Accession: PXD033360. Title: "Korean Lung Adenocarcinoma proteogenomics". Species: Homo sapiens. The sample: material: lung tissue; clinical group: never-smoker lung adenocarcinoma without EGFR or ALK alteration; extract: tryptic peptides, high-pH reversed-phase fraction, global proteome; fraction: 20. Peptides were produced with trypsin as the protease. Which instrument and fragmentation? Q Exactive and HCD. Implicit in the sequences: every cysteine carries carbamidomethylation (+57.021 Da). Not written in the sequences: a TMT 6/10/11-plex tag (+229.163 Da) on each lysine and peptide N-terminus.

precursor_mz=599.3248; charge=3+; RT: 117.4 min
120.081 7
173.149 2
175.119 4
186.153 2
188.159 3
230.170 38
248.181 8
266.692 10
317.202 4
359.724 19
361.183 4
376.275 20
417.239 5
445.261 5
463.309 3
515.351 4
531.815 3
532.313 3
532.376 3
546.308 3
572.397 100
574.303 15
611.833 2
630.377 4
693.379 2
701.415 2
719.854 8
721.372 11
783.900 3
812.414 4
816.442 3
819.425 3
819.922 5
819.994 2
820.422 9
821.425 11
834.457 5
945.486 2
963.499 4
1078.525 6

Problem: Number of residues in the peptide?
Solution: It contains 11 residues.

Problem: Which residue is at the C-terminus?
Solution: Lysine, symbol K.

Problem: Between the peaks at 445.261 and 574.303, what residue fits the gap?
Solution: The interval measures 129.042 and matches glutamate (E), residue mass 129.043.

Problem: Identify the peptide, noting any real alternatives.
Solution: SQEFLEDADRK
Est. probability: 0.99
Other possibilities: none close

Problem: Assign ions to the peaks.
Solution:
m/z 120.081: immonium F
m/z 230.170: intact tag
m/z 266.692: y2++
m/z 317.202: b1
m/z 359.724: y4++
m/z 376.275: y1
m/z 417.239: y5++
m/z 445.261: b2
m/z 515.351: y2-NH3
m/z 532.376: y2
m/z 546.308: a3
m/z 574.303: b3
m/z 611.833: y8++
m/z 630.377: y3-NH3
m/z 693.379: a4
m/z 701.415: y4-NH3
m/z 721.372: b4
m/z 816.442: b5-H2O
m/z 834.457: b5
m/z 945.486: b6-H2O
m/z 963.499: b6
m/z 1078.525: b7

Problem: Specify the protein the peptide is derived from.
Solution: Vascular cell adhesion protein 1 (VCAM1, P19320), residues 161 to 171.

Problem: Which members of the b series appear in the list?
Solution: b1, b2, b3, b4, b5, b6 and b7.